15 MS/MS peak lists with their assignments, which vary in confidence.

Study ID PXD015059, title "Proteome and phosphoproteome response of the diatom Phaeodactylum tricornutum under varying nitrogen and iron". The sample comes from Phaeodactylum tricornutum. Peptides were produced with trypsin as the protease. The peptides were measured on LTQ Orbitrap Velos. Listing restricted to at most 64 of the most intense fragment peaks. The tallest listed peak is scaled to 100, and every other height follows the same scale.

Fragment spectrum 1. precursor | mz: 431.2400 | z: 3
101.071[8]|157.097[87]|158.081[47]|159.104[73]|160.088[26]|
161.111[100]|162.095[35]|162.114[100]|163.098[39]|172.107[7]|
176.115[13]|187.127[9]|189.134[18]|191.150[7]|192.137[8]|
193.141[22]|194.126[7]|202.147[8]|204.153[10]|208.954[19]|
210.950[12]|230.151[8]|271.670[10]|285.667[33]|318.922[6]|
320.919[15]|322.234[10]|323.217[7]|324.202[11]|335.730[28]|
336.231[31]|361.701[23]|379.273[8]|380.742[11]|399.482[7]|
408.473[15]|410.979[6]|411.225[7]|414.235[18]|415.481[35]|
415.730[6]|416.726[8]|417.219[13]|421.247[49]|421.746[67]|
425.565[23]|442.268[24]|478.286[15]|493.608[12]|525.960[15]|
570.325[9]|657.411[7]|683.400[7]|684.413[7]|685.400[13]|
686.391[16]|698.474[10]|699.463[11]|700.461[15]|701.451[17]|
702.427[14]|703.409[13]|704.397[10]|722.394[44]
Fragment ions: imm. Q = 101.071, b2++ = 285.667, y6++ = 361.701, y7-H2O++ = 416.726, y7-NH3++ = 417.219, precursor-NH3+++ = 425.565, b1+ = 442.268, b2+ = 570.325, y6+ = 722.394
Likeliest peptide: [iTRAQ8plex]-HQPLEHAR, probability 0.50

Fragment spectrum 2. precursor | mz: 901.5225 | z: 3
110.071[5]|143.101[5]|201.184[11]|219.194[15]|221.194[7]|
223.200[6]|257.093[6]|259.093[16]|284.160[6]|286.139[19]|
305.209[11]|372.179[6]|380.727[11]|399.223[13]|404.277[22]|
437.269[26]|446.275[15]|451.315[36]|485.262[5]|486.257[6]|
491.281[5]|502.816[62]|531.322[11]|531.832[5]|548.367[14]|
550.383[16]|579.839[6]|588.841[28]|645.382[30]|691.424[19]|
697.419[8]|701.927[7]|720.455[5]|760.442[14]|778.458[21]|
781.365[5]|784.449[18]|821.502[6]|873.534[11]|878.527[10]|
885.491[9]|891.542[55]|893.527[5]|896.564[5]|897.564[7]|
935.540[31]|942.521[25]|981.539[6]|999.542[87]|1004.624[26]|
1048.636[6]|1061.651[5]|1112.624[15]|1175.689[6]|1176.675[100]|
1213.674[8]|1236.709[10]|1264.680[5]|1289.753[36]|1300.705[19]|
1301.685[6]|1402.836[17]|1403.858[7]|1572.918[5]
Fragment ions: internal LGD = 286.139, whole tag = 305.209, internal LLGD = 399.223, b1+ = 404.277, y1+ = 451.315, y2+ = 550.383, b4+ = 691.424, y3+ = 697.419, y4-CH4SO+ = 720.455, b5-H2O+ = 760.442, b5+ = 778.458, y4+ = 784.449, y5-CH4SO+ = 821.502, b6-H2O+ = 873.534, y6-CH4SO+ = 878.527, y5+ = 885.491, b6+ = 891.542, y7-CH4SO+ = 935.540, y6+ = 942.521, y7-H2O+ = 981.539, y7+ = 999.542, b7+ = 1004.624, b8+ = 1061.651, y8+ = 1112.624, b9+ = 1176.675, y9+ = 1213.674, y10-CH4SO+ = 1236.709, b10+ = 1289.753, y10+ = 1300.705, b11+ = 1402.836, b13-H2O+ = 1572.918
Likeliest peptide: [iTRAQ8plex]-VSSLSLLGDLLSTIGGTSM[Oxidation]VK[iTRAQ8plex], probability 0.99

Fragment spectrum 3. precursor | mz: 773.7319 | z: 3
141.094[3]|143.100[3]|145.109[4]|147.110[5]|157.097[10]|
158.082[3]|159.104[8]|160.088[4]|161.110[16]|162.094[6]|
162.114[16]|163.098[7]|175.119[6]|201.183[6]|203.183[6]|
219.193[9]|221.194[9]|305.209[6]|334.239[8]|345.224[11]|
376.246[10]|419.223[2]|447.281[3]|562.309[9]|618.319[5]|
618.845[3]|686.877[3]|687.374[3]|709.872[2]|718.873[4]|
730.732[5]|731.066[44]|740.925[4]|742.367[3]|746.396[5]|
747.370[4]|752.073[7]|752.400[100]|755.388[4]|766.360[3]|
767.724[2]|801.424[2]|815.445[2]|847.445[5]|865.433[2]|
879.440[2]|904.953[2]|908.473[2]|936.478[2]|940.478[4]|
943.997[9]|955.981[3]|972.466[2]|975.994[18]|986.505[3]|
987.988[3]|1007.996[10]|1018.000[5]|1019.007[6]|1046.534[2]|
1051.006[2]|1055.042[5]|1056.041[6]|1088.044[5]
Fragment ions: y1+ = 175.119, whole tag = 305.209, y3+ = 345.224, b1+ = 376.246, b2+ = 447.281, b3+ = 562.309, y6+ = 618.319, y9++ = 618.845, y11-H2O++ = 718.873, y7+ = 747.370, precursor-CH4SO+++ = 752.400, b5+ = 766.360, precursor-H2O+++ = 767.724, b6-H2O+ = 847.445, b6+ = 865.433, y14++ = 879.440, a7+ = 908.473, b7+ = 936.478, y16-CH4SO++ = 940.478, y16++ = 972.466, b14++ = 987.988
Likeliest peptide: [iTRAQ8plex]-AADM[Oxidation]GVAM[Oxidation]GK[iTRAQ8plex]EGTDVAR, probability 0.99

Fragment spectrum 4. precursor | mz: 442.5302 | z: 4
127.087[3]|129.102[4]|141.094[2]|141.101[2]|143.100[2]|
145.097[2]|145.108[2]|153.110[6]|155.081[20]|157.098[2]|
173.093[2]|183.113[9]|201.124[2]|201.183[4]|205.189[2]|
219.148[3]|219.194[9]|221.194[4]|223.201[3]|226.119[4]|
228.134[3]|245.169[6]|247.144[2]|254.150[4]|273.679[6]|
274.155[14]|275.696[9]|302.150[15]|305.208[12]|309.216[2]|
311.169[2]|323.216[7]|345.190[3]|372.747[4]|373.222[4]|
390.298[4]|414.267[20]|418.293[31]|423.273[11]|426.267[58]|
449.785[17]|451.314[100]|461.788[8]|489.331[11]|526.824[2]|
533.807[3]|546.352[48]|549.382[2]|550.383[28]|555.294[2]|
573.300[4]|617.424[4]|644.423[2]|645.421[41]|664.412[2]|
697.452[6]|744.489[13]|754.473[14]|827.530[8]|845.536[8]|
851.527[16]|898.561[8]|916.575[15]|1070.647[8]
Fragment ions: internal PG-CO = 127.087, internal GV-CO = 129.102, internal TA-CO = 145.097, internal PG = 155.081, internal GV = 157.098, internal TA = 173.093, internal VT-H2O = 183.113, internal VT = 201.124, internal FV-CO = 219.148, internal APG = 226.119, internal AGV = 228.134, internal FV = 247.144, y2++ = 275.696, internal PGF = 302.150, a1+ = 390.298, b1+ = 418.293, y5++ = 426.267, y1+ = 451.314, y6++ = 461.788, b2+ = 489.331, b3+ = 546.352, y2+ = 550.383, a4+ = 617.424, b4+ = 645.421, y3+ = 697.452, b5+ = 744.489, y4+ = 754.473, b6-H2O+ = 827.530, b6+ = 845.536, y5+ = 851.527, b7-H2O+ = 898.561, b7+ = 916.575, b9+ = 1070.647
Likeliest peptide: [iTRAQ8plex]-IAGVVTAPGFVK[iTRAQ8plex], probability 0.99

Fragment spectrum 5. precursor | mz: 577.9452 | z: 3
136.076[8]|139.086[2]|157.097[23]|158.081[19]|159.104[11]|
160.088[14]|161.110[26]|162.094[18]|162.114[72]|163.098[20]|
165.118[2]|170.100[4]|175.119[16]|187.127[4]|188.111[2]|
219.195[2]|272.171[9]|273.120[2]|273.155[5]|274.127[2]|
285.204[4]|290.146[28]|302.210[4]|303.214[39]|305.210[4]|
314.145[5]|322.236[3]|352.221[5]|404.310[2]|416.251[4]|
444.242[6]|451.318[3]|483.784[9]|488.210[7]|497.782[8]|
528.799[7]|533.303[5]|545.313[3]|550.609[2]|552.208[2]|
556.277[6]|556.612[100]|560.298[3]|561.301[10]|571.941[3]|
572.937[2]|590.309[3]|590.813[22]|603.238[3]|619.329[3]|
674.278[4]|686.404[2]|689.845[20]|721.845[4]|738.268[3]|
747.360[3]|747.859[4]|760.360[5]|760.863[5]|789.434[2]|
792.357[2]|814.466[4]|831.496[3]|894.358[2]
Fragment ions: imm. Y = 136.076, y1+ = 175.119, y2-NH3+ = 273.120, y2+ = 290.146, whole tag = 305.210, b3++ = 352.221, b5++ = 416.251, y4-CH4SO+ = 488.210, b6++ = 497.782, b7++ = 533.303, y4+ = 552.208, precursor-CH4SO+++ = 556.612, precursor-H2O+++ = 571.941, b8++ = 590.813, y5-CH4SO+ = 603.238, b3-NH3+ = 686.404, b10++ = 721.845, y6+ = 738.268, b5-NH3+ = 814.466, b5+ = 831.496, y8-CH4SO+ = 894.358
Likeliest peptide: [iTRAQ8plex]-RLEAGYADM[Oxidation]DDR, probability 0.99

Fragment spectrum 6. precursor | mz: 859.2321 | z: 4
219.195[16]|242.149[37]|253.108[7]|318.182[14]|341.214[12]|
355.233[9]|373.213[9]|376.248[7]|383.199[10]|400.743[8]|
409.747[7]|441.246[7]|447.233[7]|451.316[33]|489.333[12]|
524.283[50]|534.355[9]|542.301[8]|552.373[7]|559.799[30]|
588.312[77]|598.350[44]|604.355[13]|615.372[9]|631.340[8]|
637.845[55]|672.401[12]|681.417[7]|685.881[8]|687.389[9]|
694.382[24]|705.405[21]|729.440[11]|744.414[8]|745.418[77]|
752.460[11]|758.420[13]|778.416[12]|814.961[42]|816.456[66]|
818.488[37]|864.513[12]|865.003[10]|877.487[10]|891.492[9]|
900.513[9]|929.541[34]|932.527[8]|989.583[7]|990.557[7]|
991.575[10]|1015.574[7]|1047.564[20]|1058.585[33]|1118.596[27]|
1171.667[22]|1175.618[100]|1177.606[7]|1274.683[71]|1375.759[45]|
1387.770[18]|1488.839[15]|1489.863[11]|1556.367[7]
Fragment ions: internal LQ = 242.149, internal VAF = 318.182, y3-CH4SO++ = 341.214, internal LQI = 355.233, y3++ = 373.213, b1+ = 376.248, y1+ = 451.316, b2+ = 489.333, y2-CH4SO+ = 534.355, y2+ = 598.350, b3+ = 604.355, y3-CH4SO+ = 681.417, b4-H2O+ = 687.389, b4+ = 705.405, y3+ = 745.418, y4-CH4SO+ = 752.460, y4+ = 816.456, b5+ = 818.488, y5+ = 929.541, b6+ = 932.527, y15-NH3++ = 1015.574, b7+ = 1047.564, y6+ = 1058.585, b8+ = 1118.596, y7+ = 1171.667, b9+ = 1175.618, b10+ = 1274.683, y9+ = 1375.759, b11+ = 1387.770, y10+ = 1488.839
Likeliest peptide: [iTRAQ8plex]-ALDTINDAGVLQIVAFIGFLELAFM[Oxidation]K[iTRAQ8plex], probability 0.99

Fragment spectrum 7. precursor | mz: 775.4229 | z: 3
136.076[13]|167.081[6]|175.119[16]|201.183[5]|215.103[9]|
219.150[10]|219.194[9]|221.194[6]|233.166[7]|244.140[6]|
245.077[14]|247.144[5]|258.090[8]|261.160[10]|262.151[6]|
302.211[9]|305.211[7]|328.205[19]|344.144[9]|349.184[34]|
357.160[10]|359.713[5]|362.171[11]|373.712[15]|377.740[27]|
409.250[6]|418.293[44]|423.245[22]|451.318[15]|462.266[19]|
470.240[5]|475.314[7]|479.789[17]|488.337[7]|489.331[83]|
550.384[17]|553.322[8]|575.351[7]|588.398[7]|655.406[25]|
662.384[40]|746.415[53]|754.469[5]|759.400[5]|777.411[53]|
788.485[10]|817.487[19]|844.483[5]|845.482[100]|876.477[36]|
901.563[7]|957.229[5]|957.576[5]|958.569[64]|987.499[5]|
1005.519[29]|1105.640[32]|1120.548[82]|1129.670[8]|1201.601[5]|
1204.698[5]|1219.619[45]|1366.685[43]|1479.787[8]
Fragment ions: y1+ = 175.119, internal VD = 215.103, internal FV-CO = 219.150, internal IF-CO = 233.166, y2-H2O+ = 244.140, internal DE = 245.077, internal FV = 247.144, internal PC[Carbamidomethyl] = 258.090, internal IF = 261.160, y2+ = 262.151, whole tag = 305.211, internal VDE = 344.144, y3+ = 349.184, internal PC[Carbamidomethyl]V = 357.160, internal FVD = 362.171, b1+ = 418.293, y4+ = 462.266, internal PC[Carbamidomethyl]VI = 470.240, b2+ = 489.331, y5+ = 575.351, y6+ = 662.384, b4+ = 746.415, y7-H2O+ = 759.400, y7+ = 777.411, a5+ = 817.487, b5+ = 845.482, y8+ = 876.477, b6+ = 958.569, y9-H2O+ = 987.499, y9+ = 1005.519, b7+ = 1105.640, y10+ = 1120.548, y11-H2O+ = 1201.601, b8+ = 1204.698, y11+ = 1219.619, y12+ = 1366.685, y13+ = 1479.787
Likeliest peptide: [iTRAQ8plex]-LAPC[Carbamidomethyl]VIFVDEVDSLLSSR, probability 0.99

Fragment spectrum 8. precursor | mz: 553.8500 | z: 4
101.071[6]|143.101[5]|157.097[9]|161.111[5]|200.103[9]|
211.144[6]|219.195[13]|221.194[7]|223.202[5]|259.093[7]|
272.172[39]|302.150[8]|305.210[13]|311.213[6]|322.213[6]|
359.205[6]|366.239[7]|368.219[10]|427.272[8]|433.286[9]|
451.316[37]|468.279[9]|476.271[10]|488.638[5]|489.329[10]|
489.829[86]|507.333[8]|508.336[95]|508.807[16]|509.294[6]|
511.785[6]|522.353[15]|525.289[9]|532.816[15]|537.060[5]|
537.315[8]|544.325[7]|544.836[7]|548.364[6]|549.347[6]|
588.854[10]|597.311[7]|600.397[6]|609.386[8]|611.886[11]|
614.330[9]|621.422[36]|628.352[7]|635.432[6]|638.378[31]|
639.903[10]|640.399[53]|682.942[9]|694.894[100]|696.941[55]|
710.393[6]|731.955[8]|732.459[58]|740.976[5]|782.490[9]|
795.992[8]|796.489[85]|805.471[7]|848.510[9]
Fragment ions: imm. Q = 101.071, internal AQ = 200.103, internal IP = 211.144, internal PFG = 302.150, whole tag = 305.210, y3++ = 311.213, b2++ = 433.286, y1+ = 451.316, b3++ = 489.829, y2+ = 508.336, precursor-H2O++++ = 549.347, b5++ = 611.886, internal PFGIAQ = 614.330, y3+ = 621.422, b6++ = 640.399, b7++ = 696.941, b8++ = 732.459, b9++ = 796.489
Likeliest peptide: [iTRAQ8plex]-QK[iTRAQ8plex]IPFGIAQIGK[iTRAQ8plex], probability 0.99

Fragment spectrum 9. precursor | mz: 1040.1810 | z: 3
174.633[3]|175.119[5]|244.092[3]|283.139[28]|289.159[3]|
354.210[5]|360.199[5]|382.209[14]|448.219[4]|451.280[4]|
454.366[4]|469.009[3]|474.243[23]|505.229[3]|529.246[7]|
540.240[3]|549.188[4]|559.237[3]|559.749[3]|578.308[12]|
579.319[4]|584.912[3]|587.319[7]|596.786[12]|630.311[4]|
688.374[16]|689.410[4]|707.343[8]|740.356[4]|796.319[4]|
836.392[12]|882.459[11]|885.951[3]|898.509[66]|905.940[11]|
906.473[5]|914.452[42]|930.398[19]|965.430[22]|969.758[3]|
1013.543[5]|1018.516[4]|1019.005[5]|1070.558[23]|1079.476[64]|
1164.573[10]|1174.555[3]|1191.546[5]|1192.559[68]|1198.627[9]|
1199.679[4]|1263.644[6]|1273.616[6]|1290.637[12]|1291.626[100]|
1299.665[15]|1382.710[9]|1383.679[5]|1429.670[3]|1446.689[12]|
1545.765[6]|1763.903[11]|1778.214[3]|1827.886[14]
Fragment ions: y1+ = 175.119, internal EN = 244.092, internal PGQ = 283.139, y2+ = 289.159, y3+ = 360.199, internal VPGQ = 382.209, y4+ = 474.243, internal PGQVM[Oxidation] = 529.246, b3+ = 578.308, y5+ = 587.319, y6+ = 688.374, b4+ = 707.343, b5+ = 836.392, y17-CH4SO++ = 882.459, y8+ = 898.509, y17-NH3++ = 905.940, y17++ = 914.452, b6+ = 965.430, y9+ = 1013.543, y10+ = 1070.558, b7+ = 1079.476, a8+ = 1164.573, b8-H2O+ = 1174.555, b8+ = 1192.559, y11+ = 1198.627, b9-H2O+ = 1273.616, b9+ = 1291.626, y12+ = 1299.665, y13-NH3+ = 1429.670, y13+ = 1446.689, y14+ = 1545.765, y17-CH4SO+ = 1763.903, y17+ = 1827.886
Likeliest peptide: [iTRAQ8plex]-GTDEEENLVPGQVM[Oxidation]TQGDPITINANR, probability 0.99

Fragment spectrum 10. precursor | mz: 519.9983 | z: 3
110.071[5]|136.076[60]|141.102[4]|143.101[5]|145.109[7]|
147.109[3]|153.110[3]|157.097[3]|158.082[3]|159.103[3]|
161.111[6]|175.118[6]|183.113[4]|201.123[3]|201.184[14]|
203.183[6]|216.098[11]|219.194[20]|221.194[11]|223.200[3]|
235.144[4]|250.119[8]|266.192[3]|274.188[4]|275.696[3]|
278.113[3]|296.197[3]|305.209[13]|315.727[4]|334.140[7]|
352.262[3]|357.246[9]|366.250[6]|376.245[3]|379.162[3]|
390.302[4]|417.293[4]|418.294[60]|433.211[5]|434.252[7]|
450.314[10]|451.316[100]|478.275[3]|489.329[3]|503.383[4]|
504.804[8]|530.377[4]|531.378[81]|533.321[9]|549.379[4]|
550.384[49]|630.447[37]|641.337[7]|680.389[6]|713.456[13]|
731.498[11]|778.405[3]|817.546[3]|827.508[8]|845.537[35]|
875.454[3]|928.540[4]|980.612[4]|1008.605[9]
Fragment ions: imm. Y = 136.076, internal VT-H2O = 183.113, internal VT = 201.123, internal TN = 216.098, internal NY-CO = 250.119, y2++ = 275.696, internal NY = 278.113, whole tag = 305.209, internal TNY = 379.162, a1+ = 390.302, b1+ = 418.294, y1+ = 451.316, a2+ = 503.383, b2+ = 531.378, y2+ = 550.384, b3+ = 630.447, y3+ = 713.456, b4+ = 731.498, a5+ = 817.546, b5+ = 845.537, y5+ = 928.540, b6+ = 1008.605
Likeliest peptide: [iTRAQ8plex]-LIVTNYVK[iTRAQ8plex], probability 0.99

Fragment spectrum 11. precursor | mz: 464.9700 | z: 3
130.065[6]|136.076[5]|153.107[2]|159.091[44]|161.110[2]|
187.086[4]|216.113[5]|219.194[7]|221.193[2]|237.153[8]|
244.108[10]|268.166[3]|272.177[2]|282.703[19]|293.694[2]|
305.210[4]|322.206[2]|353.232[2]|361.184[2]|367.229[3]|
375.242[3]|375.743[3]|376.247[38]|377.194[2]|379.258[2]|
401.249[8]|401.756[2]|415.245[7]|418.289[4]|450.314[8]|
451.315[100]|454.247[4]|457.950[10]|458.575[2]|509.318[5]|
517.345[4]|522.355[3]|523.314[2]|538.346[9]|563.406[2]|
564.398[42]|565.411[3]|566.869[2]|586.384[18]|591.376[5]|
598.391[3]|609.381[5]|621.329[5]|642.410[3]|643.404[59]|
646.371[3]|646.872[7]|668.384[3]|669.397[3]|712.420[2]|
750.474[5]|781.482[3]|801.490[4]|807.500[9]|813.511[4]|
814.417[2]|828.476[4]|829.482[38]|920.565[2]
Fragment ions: imm. W = 159.091, internal GW-CO = 216.113, internal GW = 244.108, internal PLG = 268.166, y2++ = 282.703, whole tag = 305.210, y3-NH3++ = 367.229, y3++ = 375.743, b1+ = 376.247, y1+ = 451.315, y6++ = 509.318, y2+ = 564.398, b3+ = 586.384, b4+ = 643.404, y3+ = 750.474, a5+ = 801.490, y4+ = 807.500, b5+ = 829.482
Likeliest peptide: [iTRAQ8plex]-APLGWIK[iTRAQ8plex], probability 0.90

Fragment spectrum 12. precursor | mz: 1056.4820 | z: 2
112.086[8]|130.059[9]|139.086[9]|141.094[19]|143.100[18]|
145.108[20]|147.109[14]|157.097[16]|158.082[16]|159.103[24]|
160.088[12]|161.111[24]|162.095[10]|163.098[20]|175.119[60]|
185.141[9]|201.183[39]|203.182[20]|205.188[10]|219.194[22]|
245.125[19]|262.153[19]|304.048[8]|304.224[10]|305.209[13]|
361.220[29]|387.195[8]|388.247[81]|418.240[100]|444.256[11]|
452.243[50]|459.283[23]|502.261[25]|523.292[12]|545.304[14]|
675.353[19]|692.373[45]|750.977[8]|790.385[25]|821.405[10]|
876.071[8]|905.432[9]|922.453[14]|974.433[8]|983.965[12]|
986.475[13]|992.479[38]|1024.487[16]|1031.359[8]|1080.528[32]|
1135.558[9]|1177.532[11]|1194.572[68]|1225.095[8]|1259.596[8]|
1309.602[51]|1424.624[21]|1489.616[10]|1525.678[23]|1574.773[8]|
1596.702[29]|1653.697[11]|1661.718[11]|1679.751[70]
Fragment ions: imm. R-NH3 = 112.086, y1+ = 175.119, y2-NH3+ = 245.125, y2+ = 262.153, y3+ = 361.220, y4-CH4SO+ = 444.256, b1+ = 452.243, b2+ = 523.292, y5-CH4SO+ = 545.304, y6-CH4SO+ = 692.373, y8+ = 986.475, precursor-CH4SO++ = 1024.487, y12-CH4SO+ = 1309.602, y14-CH4SO+ = 1525.678
Likeliest peptide: [iTRAQ8plex]-M[Oxidation]ATDDNGTTEFTM[Oxidation]VSR, probability 0.90

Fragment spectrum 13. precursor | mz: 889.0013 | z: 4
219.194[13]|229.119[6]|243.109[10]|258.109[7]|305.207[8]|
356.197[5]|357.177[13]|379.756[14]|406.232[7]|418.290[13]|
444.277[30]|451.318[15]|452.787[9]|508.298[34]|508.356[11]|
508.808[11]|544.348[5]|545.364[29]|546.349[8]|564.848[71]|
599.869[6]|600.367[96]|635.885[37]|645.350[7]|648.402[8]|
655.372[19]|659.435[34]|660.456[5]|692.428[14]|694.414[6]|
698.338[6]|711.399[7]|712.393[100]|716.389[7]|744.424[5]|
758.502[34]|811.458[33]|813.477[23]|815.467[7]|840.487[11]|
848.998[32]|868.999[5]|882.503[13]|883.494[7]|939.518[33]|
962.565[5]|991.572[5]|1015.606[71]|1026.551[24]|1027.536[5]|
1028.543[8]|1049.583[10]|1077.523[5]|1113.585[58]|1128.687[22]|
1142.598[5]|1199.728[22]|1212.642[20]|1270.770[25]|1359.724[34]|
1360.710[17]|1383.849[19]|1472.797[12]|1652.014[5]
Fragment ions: internal VE = 229.119, internal NQ = 243.109, internal EQ = 258.109, internal VEQ = 357.177, y5++ = 406.232, b1+ = 418.290, y1+ = 451.318, b3+ = 546.349, y3+ = 655.372, b4+ = 659.435, y4+ = 712.393, b5+ = 758.502, y5+ = 811.458, y6+ = 882.503, y7+ = 939.518, b7+ = 1015.606, y8+ = 1026.551, y18++ = 1028.543, y9-CH4SO+ = 1049.583, y9+ = 1113.585, b8+ = 1128.687, b9+ = 1199.728, y10+ = 1212.642, b10+ = 1270.770, y11+ = 1359.724, b11+ = 1383.849, y12+ = 1472.797
Likeliest peptide: [iTRAQ8plex]-LGAIVEQIAALNQAGVEVIFVSSGAVGM[Oxidation]GK[iTRAQ8plex], probability 0.99

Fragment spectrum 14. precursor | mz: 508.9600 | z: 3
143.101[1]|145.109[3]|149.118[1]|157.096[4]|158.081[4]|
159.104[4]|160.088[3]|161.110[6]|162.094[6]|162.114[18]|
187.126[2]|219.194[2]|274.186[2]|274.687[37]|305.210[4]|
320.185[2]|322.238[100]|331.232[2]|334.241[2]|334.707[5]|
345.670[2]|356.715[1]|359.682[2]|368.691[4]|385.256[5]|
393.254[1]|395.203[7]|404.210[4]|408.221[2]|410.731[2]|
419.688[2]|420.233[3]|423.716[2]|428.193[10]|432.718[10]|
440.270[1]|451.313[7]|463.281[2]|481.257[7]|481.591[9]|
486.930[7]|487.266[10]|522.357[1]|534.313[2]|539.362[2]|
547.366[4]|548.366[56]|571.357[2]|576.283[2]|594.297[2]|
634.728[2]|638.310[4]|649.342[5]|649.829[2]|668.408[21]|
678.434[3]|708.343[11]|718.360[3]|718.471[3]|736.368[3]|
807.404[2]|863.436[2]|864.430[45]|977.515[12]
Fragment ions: y2++ = 274.687, whole tag = 305.210, y3++ = 331.232, a1+ = 334.241, y1+ = 451.313, b2+ = 463.281, b3+ = 534.313, y2+ = 548.366, b4+ = 649.342, b5-H2O+ = 718.360, y4+ = 718.471, b5+ = 736.368, b6+ = 807.404, b7+ = 864.430, b8+ = 977.515
Likeliest peptide: [iTRAQ8plex]-GTADSAGLPK[iTRAQ8plex], probability 0.90

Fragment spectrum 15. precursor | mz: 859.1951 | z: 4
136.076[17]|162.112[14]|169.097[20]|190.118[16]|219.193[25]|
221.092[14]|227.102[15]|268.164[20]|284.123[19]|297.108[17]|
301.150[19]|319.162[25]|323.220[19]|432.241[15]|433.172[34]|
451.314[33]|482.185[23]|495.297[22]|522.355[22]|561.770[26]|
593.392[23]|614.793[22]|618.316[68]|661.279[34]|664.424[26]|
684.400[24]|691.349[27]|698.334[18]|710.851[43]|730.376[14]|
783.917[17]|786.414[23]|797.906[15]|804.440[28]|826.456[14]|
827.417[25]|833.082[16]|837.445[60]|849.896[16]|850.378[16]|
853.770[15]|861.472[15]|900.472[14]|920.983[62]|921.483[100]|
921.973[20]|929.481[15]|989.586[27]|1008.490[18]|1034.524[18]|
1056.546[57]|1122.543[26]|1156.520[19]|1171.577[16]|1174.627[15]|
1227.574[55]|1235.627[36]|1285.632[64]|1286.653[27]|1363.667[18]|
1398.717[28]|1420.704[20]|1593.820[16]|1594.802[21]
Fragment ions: imm. Y = 136.076, internal PAV = 268.164, internal DAP = 284.123, y1+ = 451.314, y7++ = 495.297, y2+ = 522.355, y3+ = 593.392, y4+ = 664.424, y13++ = 786.414, y16++ = 920.983, y16++ isotope = 921.483, y7+ = 989.586, b8+ = 1156.520, b9+ = 1227.574, b13+ = 1593.820
Likeliest peptide: [iTRAQ8plex]-YATGNDTEAPAVVPTAPSPDDAPEVAAAK[iTRAQ8plex], probability 0.90